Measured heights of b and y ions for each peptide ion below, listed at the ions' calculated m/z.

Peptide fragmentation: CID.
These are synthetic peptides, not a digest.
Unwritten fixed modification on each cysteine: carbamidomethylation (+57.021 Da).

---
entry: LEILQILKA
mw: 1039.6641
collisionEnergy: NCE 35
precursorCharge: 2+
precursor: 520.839
masses: [218.1499, 243.1339, 331.2340, 356.2180, 399.7760, 444.3181, 469.3021, 476.3155, 572.3766, 597.3607, 685.4607, 710.4447, 798.5447, 823.5287, 927.5873, 951.6237]
heights: [220, 330, 80, 170, 30, 90, 120, 420, 180, 240, 260, 230, 679, 999, 30, 20]
annotation: ["y2+", "b2+", "y3+", "b3+", "y7++", "y4+", "b4+", "b8++", "y5+", "b5+", "y6+", "b6+", "y7+", "b7+", "y8+", "b8+"]

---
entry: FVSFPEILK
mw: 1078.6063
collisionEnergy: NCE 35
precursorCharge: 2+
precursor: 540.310
masses: [247.1441, 334.1761, 481.2445, 599.3763, 746.4447, 833.4767, 932.5452, 933.5081]
heights: [250, 40, 20, 130, 80, 999, 10, 10]
annotation: ["b2+", "b3+", "b4+", "y5+", "y6+", "y7+", "y8+", "b8+"]

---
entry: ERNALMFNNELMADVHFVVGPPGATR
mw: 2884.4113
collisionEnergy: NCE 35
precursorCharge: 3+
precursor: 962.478
masses: [347.2037, 358.1814, 400.1939, 404.2252, 427.2481, 431.7156, 471.2310, 501.2780, 545.7585, 569.3118, 584.3151, 598.3307, 610.2798, 618.8460, 655.3522, 676.3595, 711.8781, 715.3556, 732.3421, 754.4206, 777.3983, 825.3741, 833.9403, 853.4890, 862.4240, 874.9084, 898.4616, 943.4378, 955.4831, 976.4669, 1000.5574, 1012.5046, 1016.9720, 1066.5062, 1090.5099, 1116.0404, 1137.6163, 1144.5511, 1151.5590, 1193.0775, 1219.5525, 1236.6848, 1241.6039, 1243.6196, 1270.1146, 1305.6332, 1332.6365, 1351.7117, 1356.1571, 1378.6917, 1422.7488, 1463.6770, 1534.7141, 1553.7893, 1649.7411, 1748.8094]
heights: [20, 30, 30, 10, 30, 30, 40, 90, 50, 70, 50, 290, 20, 90, 480, 30, 50, 120, 90, 519, 80, 110, 130, 549, 120, 140, 549, 999, 30, 50, 539, 60, 430, 370, 50, 340, 420, 390, 120, 150, 100, 130, 40, 60, 40, 60, 70, 80, 150, 200, 80, 30, 30, 30, 160, 140]
annotation: ["y3+", "b6++", "b3+", "y4+", "y9++", "b7++", "b4+", "y5+", "b9++", "y11++", "b5+", "y6+", "b10++", "y12++", "y7+", "y13++", "y14++", "b6+", "b12++", "y8+", "y15++", "b14++", "y16++", "y9+", "b7+", "b15++", "y17++", "b16++", "y18++", "b8+", "y10+", "y19++", "b17++", "b18++", "b9+", "b19++", "y11+", "b20++", "y21++", "b21++", "b10+", "y12+", "b22++", "y23++", "b23++", "b24++", "b11+", "y13+", "b25++", "y25++", "y14+", "b12+", "b13+", "y15+", "b14+", "b15+"]

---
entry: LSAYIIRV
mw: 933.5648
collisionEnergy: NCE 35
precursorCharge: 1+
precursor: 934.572
masses: [272.1605, 274.1874, 387.2714, 435.2238, 500.3555, 548.3079, 661.3920, 663.4188, 734.4559, 817.4930, 821.4880]
heights: [10, 20, 40, 330, 40, 350, 80, 60, 90, 999, 40]
annotation: ["b3+", "y2+", "y3+", "b4+", "y4+", "b5+", "b6+", "y5+", "y6+", "b7+", "y7+"]

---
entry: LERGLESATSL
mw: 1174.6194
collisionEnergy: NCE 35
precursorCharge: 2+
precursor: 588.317
masses: [243.1339, 393.2112, 399.2350, 428.7298, 456.2565, 467.2536, 478.2508, 479.2536, 522.7697, 531.7749, 569.3406, 856.4523, 933.5000, 1044.5320, 1062.5426]
heights: [310, 20, 50, 30, 300, 90, 20, 10, 659, 50, 390, 10, 999, 90, 60]
annotation: ["b2+", "b7++", "b3+", "b8++", "b4+", "y9++", "y5+", "b9++", "b10++", "y10++", "b5+", "b8+", "y9+", "b10+", "y10+"]

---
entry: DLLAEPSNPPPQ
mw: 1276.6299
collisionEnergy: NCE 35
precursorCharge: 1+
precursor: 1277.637
masses: [438.2347, 542.2820, 552.2776, 639.3097, 736.3624, 840.4098, 865.4050, 936.4421, 937.4625, 1034.5153, 1049.5262, 1131.5681, 1162.6102]
heights: [999, 30, 40, 20, 789, 180, 90, 70, 160, 40, 40, 30, 20]
annotation: ["y4+", "b5+", "y5+", "y6+", "y7+", "b8+", "y8+", "y9+", "b9+", "b10+", "y10+", "b11+", "y11+"]

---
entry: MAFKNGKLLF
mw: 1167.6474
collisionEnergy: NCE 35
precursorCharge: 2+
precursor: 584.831
masses: [203.0849, 350.1533, 410.2580, 445.7495, 478.2483, 483.7922, 502.2915, 519.3107, 520.3494, 691.4138, 777.4076, 819.5087, 890.4917, 966.5771, 1037.6143]
heights: [166, 288, 106, 76, 121, 893, 61, 605, 121, 999, 61, 394, 212, 212, 197]
annotation: ["b2+", "b3+", "y7++", "b8++", "b4+", "y8++", "b9++", "y9++", "y4+", "y6+", "b7+", "y7+", "b8+", "y8+", "y9+"]

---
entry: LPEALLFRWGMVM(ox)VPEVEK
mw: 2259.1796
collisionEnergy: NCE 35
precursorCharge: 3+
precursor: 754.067
masses: [276.1554, 340.1867, 375.2238, 411.2238, 470.7844, 473.7493, 524.3079, 563.8240, 567.7803, 592.3348, 601.3192, 637.3920, 657.8550, 660.8199, 700.3876, 707.3892, 738.8705, 780.9069, 784.4603, 812.4047, 830.4411, 847.4230, 868.9468, 878.9675, 925.4888, 940.5615, 943.4888, 946.4914, 961.0073, 993.0230, 1025.5287, 1057.5443, 1074.0551, 1077.5319, 1126.6407, 1134.5533, 1183.6622, 1314.7028, 1320.6327]
heights: [19, 57, 38, 170, 57, 38, 245, 38, 19, 75, 396, 302, 38, 94, 226, 94, 302, 113, 57, 999, 132, 132, 999, 19, 604, 94, 38, 57, 622, 57, 773, 57, 207, 38, 38, 57, 19, 19, 19]
annotation: ["y2+", "b3+", "y3+", "b4+", "b8++", "y8++", "b5+", "b9++", "y10++", "b10++", "y5+", "b6+", "b11++", "y11++", "y6+", "b12++", "y12++", "b13++", "b7+", "y13++", "b14++", "y7+", "y14++", "b15++", "y15++", "b8+", "b16++", "y8+", "y16++", "b17++", "y17++", "b18++", "y18++", "y9+", "b9+", "y10+", "b10+", "b11+", "y11+"]

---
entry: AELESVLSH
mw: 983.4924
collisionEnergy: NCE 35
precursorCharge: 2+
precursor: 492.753
masses: [156.0768, 201.0870, 243.1088, 314.1711, 336.1716, 356.1928, 392.7136, 443.2137, 455.2613, 457.2349, 530.2457, 542.2933, 629.3141, 671.3359, 742.3981, 784.4199]
heights: [40, 470, 160, 200, 10, 230, 320, 210, 140, 50, 50, 450, 90, 460, 60, 999]
annotation: ["y1+", "b2+", "y2+", "b3+", "y6++", "y3+", "y7++", "b4+", "y4+", "y8++", "b5+", "y5+", "b6+", "y6+", "b7+", "y7+"]

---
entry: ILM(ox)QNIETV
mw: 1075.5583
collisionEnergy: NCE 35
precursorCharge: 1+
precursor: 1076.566
masses: [374.2108, 502.2694, 616.3123, 703.3621, 729.3964, 850.3975, 858.4390, 959.4866, 963.4816]
heights: [20, 130, 420, 100, 999, 240, 979, 929, 20]
annotation: ["b3+", "b4+", "b5+", "y6+", "b6+", "y7+", "b7+", "b8+", "y8+"]

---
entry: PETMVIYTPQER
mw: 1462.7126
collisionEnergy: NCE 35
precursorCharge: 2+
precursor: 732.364
masses: [227.1026, 304.1616, 328.1503, 432.2201, 459.1908, 529.2729, 558.2592, 619.3159, 630.3206, 671.3433, 683.8372, 793.3839, 834.4066, 906.4680, 935.4543, 1005.5364, 1032.5071, 1136.5769, 1160.5657, 1237.6245, 1289.6083]
heights: [60, 10, 130, 30, 120, 470, 430, 20, 519, 430, 20, 949, 260, 999, 160, 300, 20, 90, 10, 160, 30]
annotation: ["b2+", "y2+", "b3+", "y3+", "b4+", "y4+", "b5+", "y10++", "y5+", "b6+", "y11++", "y6+", "b7+", "y7+", "b8+", "y8+", "b9+", "y9+", "b10+", "y10+", "b11+"]

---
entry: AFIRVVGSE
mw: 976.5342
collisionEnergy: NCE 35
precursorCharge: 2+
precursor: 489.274
masses: [148.0604, 219.1128, 235.0925, 292.1139, 332.1969, 380.2216, 391.1823, 415.7478, 453.7558, 587.3664, 646.3519, 686.4348, 743.4563, 759.4359, 830.4883]
heights: [140, 130, 130, 430, 40, 40, 120, 70, 40, 180, 130, 999, 180, 280, 210]
annotation: ["y1+", "b2+", "y2+", "y3+", "b3+", "y7++", "y4+", "b8++", "y8++", "b5+", "y6+", "b6+", "b7+", "y7+", "b8+"]